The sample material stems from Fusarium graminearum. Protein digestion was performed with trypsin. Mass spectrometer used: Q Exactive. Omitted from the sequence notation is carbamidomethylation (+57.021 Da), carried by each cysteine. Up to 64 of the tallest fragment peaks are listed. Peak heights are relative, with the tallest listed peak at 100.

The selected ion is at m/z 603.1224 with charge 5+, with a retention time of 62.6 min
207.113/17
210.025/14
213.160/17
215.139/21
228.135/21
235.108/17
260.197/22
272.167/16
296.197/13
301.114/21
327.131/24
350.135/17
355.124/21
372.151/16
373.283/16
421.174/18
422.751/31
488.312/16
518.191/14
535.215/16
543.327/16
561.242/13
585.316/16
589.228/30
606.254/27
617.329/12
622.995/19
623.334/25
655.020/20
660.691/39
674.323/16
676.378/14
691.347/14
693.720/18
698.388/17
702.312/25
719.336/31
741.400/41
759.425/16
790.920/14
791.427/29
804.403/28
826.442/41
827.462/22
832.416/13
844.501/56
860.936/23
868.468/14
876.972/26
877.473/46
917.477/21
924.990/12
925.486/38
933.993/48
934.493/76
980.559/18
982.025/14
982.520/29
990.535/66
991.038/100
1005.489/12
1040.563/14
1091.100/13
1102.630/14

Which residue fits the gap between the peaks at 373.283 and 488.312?
Between the peaks lies a gap of 115.029, matching aspartate (D), for which the residue mass is 115.027.

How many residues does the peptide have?
Residues: 27.

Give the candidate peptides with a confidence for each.
ANDAYALLTVLNTAVHQDKEPMKDIIK [very strong, 99%]

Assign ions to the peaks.
207.113 internal AY-CO, 213.160 internal VL, 215.139 internal LT, 228.135 internal LN, 235.108 internal AY, 260.197 y2, 301.114 b3, 350.135 internal DAY, 355.124 b4-NH3, 372.151 b4, 373.283 y3, 421.174 internal DAYA, 422.751 y7²⁺, 488.312 y4, 518.191 b5-NH3, 535.215 b5, 589.228 b6-NH3, 606.254 b6, 622.995 y16³⁺, 623.334 y16³⁺ 13C, 660.691 y17³⁺, 693.720 y18³⁺, 698.388 internal PMKDII, 702.312 b7-NH3, 719.336 b7, 741.400 y12²⁺, 790.920 y13²⁺, 826.442 y14²⁺, 827.462 y7-NH3, 832.416 b8, 844.501 y7, 868.468 y15-NH3²⁺, 876.972 y15²⁺, 877.473 y15²⁺ 13C, 924.990 y16-H2O²⁺, 925.486 y16-NH3²⁺, 933.993 y16²⁺, 934.493 y16²⁺ 13C, 982.025 y17-NH3²⁺, 982.520 y17-NH3²⁺ 13C, 990.535 y17²⁺, 991.038 y17²⁺ 13C

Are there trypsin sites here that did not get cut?
Total missed: 2 (after K19 and K23).

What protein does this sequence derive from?
Protein BCP1 (BCP1, Q4HZK7, Gibberella zeae), residues 92 to 118.